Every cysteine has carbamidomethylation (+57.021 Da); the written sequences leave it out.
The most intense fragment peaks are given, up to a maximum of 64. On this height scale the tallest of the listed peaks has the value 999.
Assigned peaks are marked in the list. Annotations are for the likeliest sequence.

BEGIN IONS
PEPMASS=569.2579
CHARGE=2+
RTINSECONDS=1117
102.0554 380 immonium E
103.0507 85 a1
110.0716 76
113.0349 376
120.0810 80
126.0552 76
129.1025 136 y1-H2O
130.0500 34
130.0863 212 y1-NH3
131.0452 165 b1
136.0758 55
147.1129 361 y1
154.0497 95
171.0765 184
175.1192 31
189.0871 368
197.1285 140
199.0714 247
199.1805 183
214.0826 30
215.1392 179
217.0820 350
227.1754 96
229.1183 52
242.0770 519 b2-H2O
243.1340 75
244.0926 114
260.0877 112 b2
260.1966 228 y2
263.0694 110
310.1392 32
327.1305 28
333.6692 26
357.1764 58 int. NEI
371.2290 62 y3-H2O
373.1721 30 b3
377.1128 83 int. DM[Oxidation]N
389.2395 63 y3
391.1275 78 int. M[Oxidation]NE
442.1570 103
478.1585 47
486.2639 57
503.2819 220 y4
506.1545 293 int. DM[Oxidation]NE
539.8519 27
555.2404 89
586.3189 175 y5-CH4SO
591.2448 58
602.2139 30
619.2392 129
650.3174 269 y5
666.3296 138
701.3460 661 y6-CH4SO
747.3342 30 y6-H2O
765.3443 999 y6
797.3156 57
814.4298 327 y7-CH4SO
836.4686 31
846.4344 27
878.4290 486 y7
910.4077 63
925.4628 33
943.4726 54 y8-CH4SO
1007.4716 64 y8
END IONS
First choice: [Carbamyl]-SEIDM[Oxidation]NEIK (90%)
Modified residues: carbamylation on the N-terminus and oxidation on M5
Elemental formula: C45H76N12O20S
Calculated monoisotopic mass: 1136.5020 Da
Bonds covered: 8 of 8
Protein match: Annexin A1 (Anxa1, P10107)
Protein's organism: Mus musculus
Order taken from the database: none

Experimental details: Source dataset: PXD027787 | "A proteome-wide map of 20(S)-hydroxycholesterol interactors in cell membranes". The sample comes from Mus musculus. Recorded for this sample: strain: NIH3T3; material: cell lysate; extract: biotinylated 20(S)-hydroxycholesterol probe pulldown. Proteins were subjected to digestion with trypsin. Fragmentation: HCD.